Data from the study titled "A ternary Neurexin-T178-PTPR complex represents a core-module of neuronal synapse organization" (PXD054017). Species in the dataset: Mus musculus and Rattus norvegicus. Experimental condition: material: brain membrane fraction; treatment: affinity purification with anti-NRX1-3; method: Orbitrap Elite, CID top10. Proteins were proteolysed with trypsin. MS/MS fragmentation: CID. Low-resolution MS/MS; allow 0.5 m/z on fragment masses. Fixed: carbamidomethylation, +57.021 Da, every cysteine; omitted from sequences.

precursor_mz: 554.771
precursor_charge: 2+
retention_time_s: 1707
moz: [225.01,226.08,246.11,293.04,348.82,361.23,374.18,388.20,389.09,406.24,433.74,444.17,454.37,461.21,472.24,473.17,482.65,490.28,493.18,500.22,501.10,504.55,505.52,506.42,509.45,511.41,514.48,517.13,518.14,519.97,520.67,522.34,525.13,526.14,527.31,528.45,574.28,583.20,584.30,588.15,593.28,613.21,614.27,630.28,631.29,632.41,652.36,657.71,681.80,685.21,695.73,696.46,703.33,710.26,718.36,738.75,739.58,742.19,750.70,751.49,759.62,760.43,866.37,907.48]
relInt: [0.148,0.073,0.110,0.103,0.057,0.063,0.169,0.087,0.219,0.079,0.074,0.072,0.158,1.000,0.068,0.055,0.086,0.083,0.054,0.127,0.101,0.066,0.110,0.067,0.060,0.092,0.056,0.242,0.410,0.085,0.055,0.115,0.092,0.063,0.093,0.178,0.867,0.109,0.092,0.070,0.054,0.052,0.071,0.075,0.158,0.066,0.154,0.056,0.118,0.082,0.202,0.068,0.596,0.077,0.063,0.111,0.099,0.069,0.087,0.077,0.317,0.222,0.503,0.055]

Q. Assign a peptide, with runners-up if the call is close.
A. QNYELSQAR
Est. probability: 0.99
Other candidates: none found

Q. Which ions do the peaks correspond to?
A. 461.21 y4; 574.28 y5; 703.33 y6; 866.37 y7; 518.14 b4-17; 517.13 b4-18; 389.09 b3-17; 374.18 y3; 631.29 b5-17; 225.01 b2-18; 246.11 y2; 388.20 b3-18; 406.24 b3; 630.28 b5-18; 433.74 y7^2; 444.17 y4-17; 632.41 b5-17 M+1; 718.36 b6-17

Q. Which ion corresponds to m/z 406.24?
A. m/z 406.24 represents b3, namely the first 3 residues (QNY), charge 1+.